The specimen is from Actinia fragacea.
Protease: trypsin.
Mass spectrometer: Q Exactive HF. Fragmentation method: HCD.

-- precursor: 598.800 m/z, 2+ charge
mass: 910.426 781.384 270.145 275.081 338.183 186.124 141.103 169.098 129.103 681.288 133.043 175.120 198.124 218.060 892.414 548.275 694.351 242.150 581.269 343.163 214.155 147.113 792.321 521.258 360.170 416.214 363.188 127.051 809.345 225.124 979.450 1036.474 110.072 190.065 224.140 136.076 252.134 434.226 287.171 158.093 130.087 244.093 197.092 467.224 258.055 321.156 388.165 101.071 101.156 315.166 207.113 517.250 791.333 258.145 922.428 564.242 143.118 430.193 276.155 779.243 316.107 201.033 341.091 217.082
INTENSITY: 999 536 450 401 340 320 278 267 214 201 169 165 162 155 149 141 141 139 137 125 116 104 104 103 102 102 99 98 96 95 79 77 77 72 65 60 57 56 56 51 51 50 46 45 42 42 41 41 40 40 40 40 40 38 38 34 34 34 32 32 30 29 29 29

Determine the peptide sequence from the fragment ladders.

Charge 2+ and m/z 598.800 put the neutral mass of the precursor at 1195.585 Da.

In the y series, reading runs from the C-terminus and begins at water plus a proton (19.018):
y1 175.120: +156.102 = R
y2 338.183: +163.063 = Y
y3 467.224: +129.041 = E
y4 581.269: +114.045 = N
y5 694.351: +113.082 = L/I
y6 781.384: +87.033 = S
y7 910.426: +129.042 = E
From the end of the y ladder to the whole peptide (MH+): 286.17 = a gap that this step does not resolve

Series: b; read from: N-terminus; start: a proton (1.007):
b(n) 287.171: +286.164 = a gap that this step does not resolve
b(n) 416.214: +129.043 = E

From these steps alone: [gap 286.164]ESLNEYR. Leu and Ile weigh the same, so both are written L.

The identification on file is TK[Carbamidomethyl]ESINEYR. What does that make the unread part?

TK[Carbamidomethyl] accounts for the 286.164 gap (calc. 286.164).
The peptide's calculated mass is 1195.583 Da.

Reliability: 90%
Peak labels: 910.426: y7, 781.384: y6, 270.145: b2-NH3, 338.183: y2, 175.120: y1, 892.414: y7-H2O, 548.275: y8++, 694.351: y5, 581.269: y4, 416.214: b3, 136.076: Imm-Y, 287.171: b2, 158.093: y1-NH3, 244.093: internal-NE, 467.224: y3, 321.156: y2-NH3, 315.166: internal-K[Carbamidomethyl]E, 564.242: y4-NH3, 217.082: internal-ES